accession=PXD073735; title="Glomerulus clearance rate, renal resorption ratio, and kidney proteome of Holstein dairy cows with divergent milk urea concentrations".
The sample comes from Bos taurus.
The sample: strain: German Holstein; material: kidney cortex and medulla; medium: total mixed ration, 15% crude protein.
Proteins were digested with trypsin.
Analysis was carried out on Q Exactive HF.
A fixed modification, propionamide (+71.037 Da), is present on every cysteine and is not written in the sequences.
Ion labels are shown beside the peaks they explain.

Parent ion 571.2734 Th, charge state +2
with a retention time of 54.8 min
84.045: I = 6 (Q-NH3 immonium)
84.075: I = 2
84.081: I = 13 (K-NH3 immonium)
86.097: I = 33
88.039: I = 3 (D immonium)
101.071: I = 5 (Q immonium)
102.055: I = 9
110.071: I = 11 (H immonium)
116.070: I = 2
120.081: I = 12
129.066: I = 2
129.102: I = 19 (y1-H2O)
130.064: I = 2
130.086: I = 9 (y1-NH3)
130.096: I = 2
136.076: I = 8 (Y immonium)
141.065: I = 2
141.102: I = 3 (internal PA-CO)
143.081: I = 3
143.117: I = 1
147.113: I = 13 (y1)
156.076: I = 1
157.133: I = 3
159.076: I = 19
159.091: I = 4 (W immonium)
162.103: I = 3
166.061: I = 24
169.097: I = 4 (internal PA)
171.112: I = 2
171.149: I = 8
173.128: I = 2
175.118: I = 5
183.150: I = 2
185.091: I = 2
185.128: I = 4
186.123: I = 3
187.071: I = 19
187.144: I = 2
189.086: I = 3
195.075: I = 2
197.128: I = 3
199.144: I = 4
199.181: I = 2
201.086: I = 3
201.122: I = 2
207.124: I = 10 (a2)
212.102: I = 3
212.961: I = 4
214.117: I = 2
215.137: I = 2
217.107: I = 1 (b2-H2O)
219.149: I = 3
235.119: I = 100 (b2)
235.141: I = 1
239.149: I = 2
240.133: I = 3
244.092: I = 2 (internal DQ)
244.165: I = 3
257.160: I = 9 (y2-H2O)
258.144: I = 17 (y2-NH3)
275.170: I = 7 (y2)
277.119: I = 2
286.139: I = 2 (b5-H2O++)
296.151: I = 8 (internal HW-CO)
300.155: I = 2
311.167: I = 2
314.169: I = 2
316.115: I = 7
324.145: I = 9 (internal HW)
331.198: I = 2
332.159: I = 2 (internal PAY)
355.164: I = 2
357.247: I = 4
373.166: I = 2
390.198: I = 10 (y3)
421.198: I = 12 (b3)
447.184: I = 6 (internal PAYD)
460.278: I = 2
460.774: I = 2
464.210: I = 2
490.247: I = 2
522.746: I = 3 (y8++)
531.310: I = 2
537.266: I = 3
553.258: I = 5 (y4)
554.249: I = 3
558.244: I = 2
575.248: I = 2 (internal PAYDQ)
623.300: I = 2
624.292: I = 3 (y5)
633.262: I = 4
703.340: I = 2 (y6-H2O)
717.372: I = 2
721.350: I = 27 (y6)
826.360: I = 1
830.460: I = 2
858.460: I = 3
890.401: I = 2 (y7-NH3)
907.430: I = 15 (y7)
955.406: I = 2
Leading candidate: PHWPAYDQK
Reliability: 99%
Other possibilities: none close
Modifications: none; Formula: C54H72N14O14; Error: -2.6 ppm; Termini: one end was not made by the enzyme; Order not fixed by the main ion series: none